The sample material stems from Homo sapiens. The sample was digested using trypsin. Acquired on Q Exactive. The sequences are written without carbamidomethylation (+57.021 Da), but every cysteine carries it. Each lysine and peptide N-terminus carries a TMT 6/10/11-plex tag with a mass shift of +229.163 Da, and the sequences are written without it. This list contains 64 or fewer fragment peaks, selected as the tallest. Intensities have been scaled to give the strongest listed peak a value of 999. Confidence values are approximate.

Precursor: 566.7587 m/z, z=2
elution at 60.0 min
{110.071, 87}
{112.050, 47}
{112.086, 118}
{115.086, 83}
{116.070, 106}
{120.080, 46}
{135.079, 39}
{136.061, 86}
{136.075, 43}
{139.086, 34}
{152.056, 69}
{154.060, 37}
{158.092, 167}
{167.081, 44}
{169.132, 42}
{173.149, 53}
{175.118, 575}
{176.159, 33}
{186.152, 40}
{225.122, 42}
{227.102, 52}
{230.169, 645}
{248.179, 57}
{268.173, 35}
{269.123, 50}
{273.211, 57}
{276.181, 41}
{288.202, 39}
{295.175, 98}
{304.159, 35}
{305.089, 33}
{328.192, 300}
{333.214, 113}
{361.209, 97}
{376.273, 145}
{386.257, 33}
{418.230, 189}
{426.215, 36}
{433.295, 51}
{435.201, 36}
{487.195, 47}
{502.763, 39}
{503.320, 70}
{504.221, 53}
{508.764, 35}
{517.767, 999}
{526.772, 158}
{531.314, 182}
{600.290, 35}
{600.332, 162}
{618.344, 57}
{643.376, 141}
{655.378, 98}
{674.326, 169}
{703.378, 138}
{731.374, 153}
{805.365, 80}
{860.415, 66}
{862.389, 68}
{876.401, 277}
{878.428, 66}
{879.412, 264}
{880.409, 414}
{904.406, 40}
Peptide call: MGLS(+79.97)MER - 99%
Formula: C40[13C]4H79N11[15N]O16PS2
Calculated monoisotopic mass: 1131.5021 Da
Intensity explained: 49%
Source protein: Heterogeneous nuclear ribonucleoprotein M (HNRNPM, P52272)
Organism: Homo sapiens
Fragment ions:
112.086  immonium R-NH3
158.092  y1-NH3+
175.118  y1+
230.169  intact tag
304.159  y2+
333.214  a1+
361.209  b1+
418.230  b2+
435.201  y3+
503.320  a3+
504.221  y4-H3PO4+
517.767  precursor-H3PO4++
531.314  b3+
600.332  b4-H3PO4+
674.326  y6-H3PO4+
731.374  b5-H3PO4+
860.415  b6-H3PO4+